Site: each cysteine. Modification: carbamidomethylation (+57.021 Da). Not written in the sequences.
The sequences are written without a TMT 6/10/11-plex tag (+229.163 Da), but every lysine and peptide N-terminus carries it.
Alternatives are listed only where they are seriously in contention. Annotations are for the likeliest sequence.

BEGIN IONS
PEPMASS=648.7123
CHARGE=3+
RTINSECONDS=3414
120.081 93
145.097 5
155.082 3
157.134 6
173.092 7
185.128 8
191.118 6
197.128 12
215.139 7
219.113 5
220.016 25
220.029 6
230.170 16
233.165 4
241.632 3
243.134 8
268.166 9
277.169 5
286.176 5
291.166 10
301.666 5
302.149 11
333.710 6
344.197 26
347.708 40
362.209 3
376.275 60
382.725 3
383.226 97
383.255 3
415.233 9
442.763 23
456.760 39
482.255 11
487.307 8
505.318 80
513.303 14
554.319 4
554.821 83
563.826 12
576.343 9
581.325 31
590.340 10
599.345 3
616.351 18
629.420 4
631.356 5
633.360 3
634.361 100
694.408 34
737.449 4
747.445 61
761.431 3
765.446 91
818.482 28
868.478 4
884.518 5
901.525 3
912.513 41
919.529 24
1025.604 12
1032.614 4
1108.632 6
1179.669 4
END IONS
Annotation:
imm(F): 120.08
internal TA-CO: 145.10
internal TA-H2O: 155.08
internal IA-CO: 157.13
internal TA: 173.09
internal IA: 185.13
internal AF-CO: 191.12
internal LT-H2O: 197.13
internal LT: 215.14
internal AF: 219.11
cleaved tag: 230.17
b2^2: 241.63
internal LE: 243.13
internal LTA-H2O: 268.17
internal LTA: 286.18
b3^2: 291.17
internal FLT-H2O: 344.20
b4^2: 347.71
internal FLT: 362.21
y1: 376.28
b5^2: 383.23
b6^2: 456.76
b2: 482.26
y2-H2O: 487.31
y2: 505.32
b7^2: 513.30
b8-H2O^2: 554.82
b8^2: 563.83
b3: 581.33
y8^2: 590.34
b9^2: 599.35
y3-H2O: 616.35
y3: 634.36
b4: 694.41
a5: 737.45
y4: 747.45
b5: 765.45
y5: 818.48
a6: 884.52
y6-H2O: 901.53
b6: 912.51
y6: 919.53
b7: 1025.60
y7: 1032.61
b8-H2O: 1108.63
Possible sequences: {"HDVIAFLTALEEK": "99%"}
Theoretical neutral mass: 1943.1134 Da
Bond coverage: 11 of 12
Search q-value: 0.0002
Protein: Adenylosuccinate lyase (DQK91_03255, A0A6P1ZMV8)
Protein's organism: Oceanidesulfovibrio marinus
Measured neutral mass: 1943.115 Da
Order not fixed by the main ion series: H1-D2

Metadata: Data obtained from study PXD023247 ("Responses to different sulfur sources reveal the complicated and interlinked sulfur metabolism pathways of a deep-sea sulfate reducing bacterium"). Sample source (organism): Oceanidesulfovibrio marinus. Conditions of this sample: run type: fraction series; strain: CS1; material: cells. For digestion, trypsin was used. How were the spectra acquired? On Q Exactive Plus, using HCD.